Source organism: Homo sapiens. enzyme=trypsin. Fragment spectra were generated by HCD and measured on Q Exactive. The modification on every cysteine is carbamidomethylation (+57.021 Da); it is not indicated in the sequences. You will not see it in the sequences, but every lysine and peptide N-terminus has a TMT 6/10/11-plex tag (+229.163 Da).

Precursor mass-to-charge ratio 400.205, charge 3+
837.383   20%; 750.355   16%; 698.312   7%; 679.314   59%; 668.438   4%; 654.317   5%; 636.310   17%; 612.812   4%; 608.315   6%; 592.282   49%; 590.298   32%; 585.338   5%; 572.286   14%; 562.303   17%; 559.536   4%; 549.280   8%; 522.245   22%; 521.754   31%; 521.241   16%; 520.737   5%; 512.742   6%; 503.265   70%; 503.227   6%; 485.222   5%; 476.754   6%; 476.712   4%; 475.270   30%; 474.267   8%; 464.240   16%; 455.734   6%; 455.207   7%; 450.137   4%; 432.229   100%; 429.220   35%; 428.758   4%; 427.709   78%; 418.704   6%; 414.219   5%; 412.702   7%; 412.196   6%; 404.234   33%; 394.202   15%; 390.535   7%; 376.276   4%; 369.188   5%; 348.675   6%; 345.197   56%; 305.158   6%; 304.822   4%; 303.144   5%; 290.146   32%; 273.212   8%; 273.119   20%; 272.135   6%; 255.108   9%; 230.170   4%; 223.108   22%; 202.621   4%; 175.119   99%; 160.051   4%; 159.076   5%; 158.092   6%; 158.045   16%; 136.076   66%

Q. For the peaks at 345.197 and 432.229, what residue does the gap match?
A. The two peaks differ by 87.032; this matches serine (S), residue mass 87.032.

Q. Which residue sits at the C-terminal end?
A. Arginine, R.

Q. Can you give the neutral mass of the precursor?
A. A neutral mass of 1197.593 Da follows from (m/z − 1.00728) × 3.

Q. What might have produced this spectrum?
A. DSASYRDR, almost certain, 99%

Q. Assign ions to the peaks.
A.
- 432.229: b(2)
- 175.119: y(1)
- 427.709: y(7)++
- 503.265: b(3)
- 136.076: imm Y
- 679.314: y(5)-NH3
- 345.197: b(1)
- 592.282: y(4)-NH3
- 429.220: y(3)-NH3
- 404.234: a(2)
- 290.146: y(2)
- 590.298: b(4)
- 475.270: a(3)
- 273.119: y(2)-NH3
- 837.383: y(7)-NH3
- 562.303: a(4)
- 750.355: y(6)-NH3
- 394.202: p-H2O+++
- 572.286: b(4)-H2O
- 272.135: y(2)-H2O
- 158.092: y(1)-NH3
- 348.675: y(5)++
- 418.704: y(7)-H2O++
- 305.158: y(4)++
- 414.219: b(2)-H2O
- 159.076: internal SA
- 230.170: whole tag

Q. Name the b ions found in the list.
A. b1, b2, b3 and b4.